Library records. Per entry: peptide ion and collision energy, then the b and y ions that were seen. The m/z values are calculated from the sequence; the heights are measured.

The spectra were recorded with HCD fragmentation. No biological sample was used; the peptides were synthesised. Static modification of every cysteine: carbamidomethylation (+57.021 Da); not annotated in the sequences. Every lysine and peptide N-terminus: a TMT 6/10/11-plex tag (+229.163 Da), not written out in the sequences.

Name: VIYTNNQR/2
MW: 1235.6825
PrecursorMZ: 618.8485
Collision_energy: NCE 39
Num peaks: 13
175.119 539 y1
303.178 110 y2
329.239 999 b1
417.220 70 y3
442.323 669 b2
531.263 70 y4
605.386 460 b3
632.311 150 y5
706.434 210 b4
795.374 300 y6
820.477 170 b5
908.458 470 y7
934.520 100 b6

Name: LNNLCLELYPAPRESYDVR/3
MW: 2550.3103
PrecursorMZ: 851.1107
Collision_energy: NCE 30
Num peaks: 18
175.119 107 y1
274.187 916 y2
343.254 48 b1
457.297 12 b2
571.340 24 b3
684.424 24 b4
733.375 48 y12^2
844.455 48 b5
990.996 12 y16^2
1000.527 12 b15^2
1021.506 12 y8
1048.017 12 y17^2
1086.582 83 b7
1105.039 48 y18^2
1139.572 999 b17^2
1189.107 48 b18^2
1189.596 71 y10
1362.729 36 b9

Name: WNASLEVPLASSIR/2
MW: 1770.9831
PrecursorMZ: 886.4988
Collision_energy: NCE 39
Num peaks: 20
175.119 939 y1
288.203 150 y2
375.235 130 y3
416.250 779 b1
462.267 130 y4
530.292 679 b2
533.304 120 y5
601.330 390 b3
688.362 509 b4
743.441 589 y7
801.446 340 b5
842.509 519 y8
930.488 999 b6
971.552 160 y9
1029.557 519 b7
1084.636 140 y10
1171.668 210 y11
1242.705 170 y12
1356.748 290 y13
1597.879 70 b13

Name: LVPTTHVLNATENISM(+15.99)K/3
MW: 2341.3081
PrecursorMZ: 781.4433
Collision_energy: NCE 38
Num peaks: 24
343.254 220 b1
376.276 250 y1
439.768 999 b6^2
442.323 559 b2
489.303 430 b7^2
523.311 40 y2
545.845 110 b8^2
602.866 120 b9^2
610.343 160 y3
638.385 100 b10^2
640.423 130 b4
688.909 10 b11^2
741.471 579 b5
753.430 20 b12^2
810.451 20 b13^2
837.470 30 y5
878.530 80 b6
966.513 20 y6
977.598 30 b7
1067.560 20 y7
1090.682 10 b8
1138.598 10 y8
1252.641 10 y9
1365.724 10 y10

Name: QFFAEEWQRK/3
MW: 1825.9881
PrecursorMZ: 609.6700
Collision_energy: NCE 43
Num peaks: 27
120.081 609 immonium F
266.692 30 y2^2
330.721 50 y3^2
358.229 999 b1
376.276 969 y1
423.761 360 y4^2
488.282 240 y5^2
505.297 749 b2
532.377 30 y2
552.804 30 y6^2
588.322 50 y7^2
652.366 509 b3
660.435 40 y3
661.856 80 y8^2
723.403 420 b4
726.367 40 b9^2
735.391 380 y9^2
846.515 60 y4
852.445 340 b5
975.557 40 y5
981.488 240 b6
1104.600 50 y6
1167.567 40 b7
1175.637 70 y7
1295.626 30 b8
1322.705 50 y8
1469.774 30 y9

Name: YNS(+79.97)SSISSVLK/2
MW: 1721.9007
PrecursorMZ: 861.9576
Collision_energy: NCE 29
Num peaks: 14
376.276 999 y1
393.234 430 b1
489.360 569 y2
507.276 370 b2
588.428 140 y3
675.460 200 y4
762.492 490 y5
848.339 70 b5
875.576 190 y6
961.423 50 b6
962.608 140 y7
1049.640 450 y8
1330.682 40 y10
1347.640 90 b10

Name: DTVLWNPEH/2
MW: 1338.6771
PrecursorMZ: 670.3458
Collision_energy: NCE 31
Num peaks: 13
156.077 999 y1
285.119 50 y2
345.197 70 b1
382.172 549 y3
446.245 50 b2
496.215 80 y4
545.313 190 b3
658.397 460 b4
682.294 30 y5
795.378 20 y6
844.477 230 b5
958.520 470 b6
1184.615 170 b8

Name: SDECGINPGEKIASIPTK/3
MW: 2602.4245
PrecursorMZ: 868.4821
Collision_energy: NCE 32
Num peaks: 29
317.202 60 b1
376.276 140 y1
432.229 250 b2
477.323 30 y2
561.272 90 b3
574.376 999 y3
658.439 220 y8^2
687.460 90 y4
721.302 40 b4
722.961 40 y9^2
751.471 20 y10^2
774.492 180 y5
778.324 70 b5
799.998 450 y11^2
823.416 380 b11^2
845.529 250 y6
857.019 150 y12^2
879.958 380 b12^2
891.408 140 b6
913.561 20 y13^2
915.477 250 b13^2
958.993 270 b14^2
1005.451 210 b7
1015.535 270 b15^2
1022.087 50 y15^2
1086.609 70 y16^2
1144.122 20 y17^2
1159.525 20 b9
1288.568 40 b10

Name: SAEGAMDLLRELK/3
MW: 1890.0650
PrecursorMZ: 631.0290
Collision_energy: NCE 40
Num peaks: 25
317.202 200 b1
376.276 635 y1
387.755 35 y4^2
388.239 118 b2
444.297 59 y5^2
489.360 270 y2
500.839 917 y6^2
517.282 223 b3
558.353 24 y7^2
574.303 247 b4
618.402 341 y3
623.873 24 y8^2
637.342 71 b10^2
645.341 505 b5
659.392 24 y9^2
687.902 223 y10^2
701.864 71 b11^2
752.424 94 y11^2
776.381 118 b6
787.942 129 y12^2
891.408 999 b7
1000.672 24 y6
1004.492 176 b8
1117.576 24 b9
1246.739 24 y8

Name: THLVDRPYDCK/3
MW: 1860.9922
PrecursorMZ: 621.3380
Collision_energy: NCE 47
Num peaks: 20
234.642 140 b2^2
291.184 100 b3^2
331.218 440 b1
340.718 30 b4^2
376.276 260 y1
398.232 60 b5^2
456.228 30 y5^2
468.277 999 b2
476.282 30 b6^2
534.279 130 y6^2
536.306 599 y2
581.361 350 b3
641.327 40 y8^2
651.333 180 y3
663.854 60 b9^2
680.429 90 b4
697.869 30 y9^2
795.456 120 b5
814.397 120 y4
911.449 210 y5

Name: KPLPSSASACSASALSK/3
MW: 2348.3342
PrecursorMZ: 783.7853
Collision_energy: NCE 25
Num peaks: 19
376.276 428 y1
463.308 856 y2
570.363 285 b7^2
576.392 856 y3
587.428 143 b1
613.879 285 b8^2
647.429 571 y4
649.398 571 b9^2
729.413 856 b10^2
734.461 856 y5
772.929 714 b11^2
805.498 285 y6
808.448 999 b12^2
851.964 856 b13^2
887.482 856 b14^2
892.530 428 y7
944.024 856 b15^2
987.540 428 b16^2
1052.561 428 y8

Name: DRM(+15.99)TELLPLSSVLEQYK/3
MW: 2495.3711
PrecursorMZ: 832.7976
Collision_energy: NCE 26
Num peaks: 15
376.276 599 y1
539.339 599 y2
552.800 599 b7^2
657.868 200 b9^2
667.398 599 y3
696.900 400 y10^2
701.384 200 b10^2
744.900 400 b11^2
794.434 799 b12^2
796.440 799 y4
850.976 799 b13^2
909.524 999 y5
915.498 599 b14^2
979.527 599 b15^2
1104.592 400 b7

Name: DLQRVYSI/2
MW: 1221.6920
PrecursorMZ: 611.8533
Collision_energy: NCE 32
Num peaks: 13
132.102 180 y1
219.134 829 y2
345.197 949 b1
371.724 789 b4^2
382.197 130 y3
421.258 430 b5^2
458.281 490 b2
502.790 999 b6^2
546.306 869 b7^2
586.340 330 b3
637.367 150 y5
765.425 260 y6
878.509 809 y7

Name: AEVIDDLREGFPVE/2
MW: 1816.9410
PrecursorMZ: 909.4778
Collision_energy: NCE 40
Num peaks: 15
247.129 10 y2
301.207 380 b1
344.182 80 y3
430.250 569 b2
491.250 20 y4
529.318 190 b3
759.378 999 y13^2
833.415 20 y7
872.456 150 b6
946.499 370 y8
1061.526 90 y9
1176.553 40 y10
1289.637 30 y11
1388.706 50 y12
1517.748 30 y13